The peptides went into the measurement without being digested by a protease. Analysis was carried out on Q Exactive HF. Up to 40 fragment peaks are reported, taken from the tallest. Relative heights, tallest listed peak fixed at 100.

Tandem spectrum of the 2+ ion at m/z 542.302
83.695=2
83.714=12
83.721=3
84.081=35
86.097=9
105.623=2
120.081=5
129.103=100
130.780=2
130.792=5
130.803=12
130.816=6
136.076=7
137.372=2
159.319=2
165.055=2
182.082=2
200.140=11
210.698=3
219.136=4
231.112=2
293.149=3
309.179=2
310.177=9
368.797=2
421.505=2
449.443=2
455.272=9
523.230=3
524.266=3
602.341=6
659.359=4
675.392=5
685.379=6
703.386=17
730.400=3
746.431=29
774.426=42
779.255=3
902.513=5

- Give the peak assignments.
  Imm-K-NH3 (84.081); Imm-F (120.081); Imm-Y (136.076); y1 (182.082); b4-H2O²⁺ (219.136); y2-NH3 (293.149); y2 (310.177); b4 (455.272); b5 (602.341); a6 (675.392); b6-H2O (685.379); b6 (703.386); a7 (746.431); b7 (774.426); b8 (902.513)

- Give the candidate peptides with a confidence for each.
  RQAVFTAKY - high

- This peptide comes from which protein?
  Ubiquitin carboxyl-terminal hydrolase 34 (USP34, Q70CQ2), residues 1919 to 1927.

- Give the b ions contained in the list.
  b4, b5, b6, b7 and b8.

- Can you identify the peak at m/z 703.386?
  The identity of the m/z 703.386 peak is b6: the first 6 residues (RQAVFT), charge 1+.

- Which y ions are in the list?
  y1 and y2.